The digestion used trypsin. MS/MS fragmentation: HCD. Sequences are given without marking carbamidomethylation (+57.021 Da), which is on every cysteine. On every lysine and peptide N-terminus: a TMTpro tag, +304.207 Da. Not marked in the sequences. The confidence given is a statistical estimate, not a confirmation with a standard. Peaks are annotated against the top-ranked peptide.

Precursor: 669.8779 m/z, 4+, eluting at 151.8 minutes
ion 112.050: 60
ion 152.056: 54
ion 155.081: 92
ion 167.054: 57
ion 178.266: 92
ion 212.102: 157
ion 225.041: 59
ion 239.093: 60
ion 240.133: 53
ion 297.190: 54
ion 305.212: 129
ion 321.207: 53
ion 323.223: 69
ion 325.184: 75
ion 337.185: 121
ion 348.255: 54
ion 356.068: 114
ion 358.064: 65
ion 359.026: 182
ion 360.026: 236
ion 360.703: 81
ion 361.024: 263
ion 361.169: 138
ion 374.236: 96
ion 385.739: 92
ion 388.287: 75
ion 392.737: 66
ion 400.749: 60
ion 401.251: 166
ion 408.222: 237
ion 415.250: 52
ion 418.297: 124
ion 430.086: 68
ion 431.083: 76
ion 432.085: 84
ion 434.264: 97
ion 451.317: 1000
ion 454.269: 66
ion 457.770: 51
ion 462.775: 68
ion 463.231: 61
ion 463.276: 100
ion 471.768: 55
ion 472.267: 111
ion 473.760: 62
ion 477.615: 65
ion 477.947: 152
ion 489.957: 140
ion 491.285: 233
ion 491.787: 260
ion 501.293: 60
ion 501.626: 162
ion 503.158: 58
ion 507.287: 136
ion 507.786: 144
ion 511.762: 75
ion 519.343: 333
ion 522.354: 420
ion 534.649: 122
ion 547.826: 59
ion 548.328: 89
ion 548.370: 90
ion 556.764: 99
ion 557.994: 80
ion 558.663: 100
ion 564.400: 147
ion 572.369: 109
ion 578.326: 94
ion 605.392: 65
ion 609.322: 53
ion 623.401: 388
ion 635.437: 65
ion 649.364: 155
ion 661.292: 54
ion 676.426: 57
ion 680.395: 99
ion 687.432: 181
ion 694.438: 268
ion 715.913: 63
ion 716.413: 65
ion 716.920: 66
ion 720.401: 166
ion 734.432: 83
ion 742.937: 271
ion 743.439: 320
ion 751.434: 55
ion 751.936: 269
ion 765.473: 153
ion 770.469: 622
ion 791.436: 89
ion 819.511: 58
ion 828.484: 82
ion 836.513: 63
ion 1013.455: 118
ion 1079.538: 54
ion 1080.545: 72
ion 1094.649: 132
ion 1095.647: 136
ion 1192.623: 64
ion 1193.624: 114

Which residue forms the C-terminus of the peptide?
K = lysine.

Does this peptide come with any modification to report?
Yes, record phosphorylation on T5.

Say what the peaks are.
451.32 is y1, 522.35 is y2, 623.40 is y3, 694.44 is y4, 765.47 is y5, 836.51 is y6, 742.94 is y14^2+, 418.30 is b1, 519.34 is b2, 687.43 is b4, 1079.54 is b8, 1192.62 is b9, 605.39 is y3-H2O, 676.43 is y4-H2O, 374.24 is y5-H2O^2+, 770.47 is b5-H3PO4, 1094.65 is b9-H3PO4, 212.10 is internal PGG, 240.13 is internal PAA, 325.18 is internal PGGL, 337.19 is internal PPAA, 408.22 is internal PPAAA, 507.29 is internal PPAAAV, 305.21 is intact tag, 743.44 is y14^2+ isotope, 1080.55 is b8 isotope, 1095.65 is b9-H3PO4 isotope

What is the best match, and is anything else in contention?
LTPAT[Phospho]PGGLPPAAAVAAAAATAK, probability 99%